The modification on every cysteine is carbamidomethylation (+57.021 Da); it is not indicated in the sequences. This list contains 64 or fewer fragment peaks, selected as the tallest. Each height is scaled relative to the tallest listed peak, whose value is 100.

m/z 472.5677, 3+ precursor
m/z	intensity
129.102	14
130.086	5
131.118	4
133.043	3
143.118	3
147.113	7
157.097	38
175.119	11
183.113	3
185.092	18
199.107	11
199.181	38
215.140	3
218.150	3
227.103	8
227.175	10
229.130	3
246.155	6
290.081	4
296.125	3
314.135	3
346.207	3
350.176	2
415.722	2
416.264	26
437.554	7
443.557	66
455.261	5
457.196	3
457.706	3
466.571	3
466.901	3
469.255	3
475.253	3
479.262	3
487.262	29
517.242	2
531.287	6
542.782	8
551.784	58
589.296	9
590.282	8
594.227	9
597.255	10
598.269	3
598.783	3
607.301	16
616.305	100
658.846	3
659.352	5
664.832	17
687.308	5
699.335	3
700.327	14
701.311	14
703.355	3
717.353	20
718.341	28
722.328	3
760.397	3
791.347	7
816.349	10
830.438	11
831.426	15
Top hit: SPEEGRTGAN(+0.98)GIAR - 0.99
PTMs: deamidation on N10
Precursor mass error: +0.8 ppm
Matched intensity: 58%
Cleavages seen: 10 of 13
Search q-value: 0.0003
Observed mass: 1414.681 Da
Order not fixed by the main ion series: G5-R6, G8-A9, G11-I12
Fragment ions:
  157.10 a2
  175.12 y1
  185.09 b2
  199.11 int. PE-CO
  227.10 int. PE
  229.13 y2-NH3
  246.16 y2
  296.13 b3-H2O
  314.14 b3
  416.26 y4
  443.56 y13+++
  487.26 y10++
  531.29 y5
  542.78 y11-H2O++
  551.78 y11++
  607.30 y12-H2O++
  616.31 y12++
  659.35 y7
  664.83 y13++
  760.40 y8

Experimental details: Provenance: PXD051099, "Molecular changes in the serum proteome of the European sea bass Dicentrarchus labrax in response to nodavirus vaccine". The material is from Dicentrarchus labrax. Sample details: material: blood serum. The proteins underwent trypsin digestion. Spectrometer: Orbitrap Exploris 480.